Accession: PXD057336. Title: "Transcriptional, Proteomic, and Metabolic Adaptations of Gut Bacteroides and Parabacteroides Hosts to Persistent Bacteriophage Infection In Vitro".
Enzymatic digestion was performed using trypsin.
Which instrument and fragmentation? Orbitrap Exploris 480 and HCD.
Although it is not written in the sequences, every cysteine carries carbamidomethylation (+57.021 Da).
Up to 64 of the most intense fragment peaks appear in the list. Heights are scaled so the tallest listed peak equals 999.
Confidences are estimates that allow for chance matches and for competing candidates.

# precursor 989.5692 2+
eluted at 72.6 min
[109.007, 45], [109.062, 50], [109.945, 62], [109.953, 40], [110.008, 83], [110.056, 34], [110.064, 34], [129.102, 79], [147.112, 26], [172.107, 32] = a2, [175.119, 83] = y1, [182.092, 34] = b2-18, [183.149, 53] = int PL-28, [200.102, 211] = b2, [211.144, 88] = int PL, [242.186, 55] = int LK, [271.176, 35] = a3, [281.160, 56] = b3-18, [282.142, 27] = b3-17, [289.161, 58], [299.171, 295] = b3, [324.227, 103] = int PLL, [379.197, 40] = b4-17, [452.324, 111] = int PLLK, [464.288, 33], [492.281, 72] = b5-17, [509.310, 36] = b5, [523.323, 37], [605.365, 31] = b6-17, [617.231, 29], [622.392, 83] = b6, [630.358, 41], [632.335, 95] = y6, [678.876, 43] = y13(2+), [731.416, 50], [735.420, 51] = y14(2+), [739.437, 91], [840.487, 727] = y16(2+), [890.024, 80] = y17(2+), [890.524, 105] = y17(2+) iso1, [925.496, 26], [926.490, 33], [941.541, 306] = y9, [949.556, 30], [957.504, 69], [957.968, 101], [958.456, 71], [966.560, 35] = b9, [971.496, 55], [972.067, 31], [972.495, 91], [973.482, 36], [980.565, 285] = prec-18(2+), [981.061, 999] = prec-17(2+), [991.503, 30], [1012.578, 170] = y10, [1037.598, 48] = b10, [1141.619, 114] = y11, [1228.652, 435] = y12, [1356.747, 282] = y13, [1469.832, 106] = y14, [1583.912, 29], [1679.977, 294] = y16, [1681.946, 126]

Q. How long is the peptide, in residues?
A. 19 residues in total.

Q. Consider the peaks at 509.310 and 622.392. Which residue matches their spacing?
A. With a residue mass of 113.084, leucine or isoleucine (L/I) matches the gap of 113.082.

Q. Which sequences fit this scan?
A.
  QAVPLLKSEAPIVGTGIER [99%]

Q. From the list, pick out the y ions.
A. y1, y6, y9, y10, y11, y12, y13, y14, y16 and y17.

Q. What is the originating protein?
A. DNA-directed RNA polymerase subunit beta (rpoB, A0A4Q5HJ40, Bacteroides intestinalis), residues 652 to 670.

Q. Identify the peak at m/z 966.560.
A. Ion: b9. m/z: 966.560. Corresponds to the first 9 residues (QAVPLLKSE), charge 1+.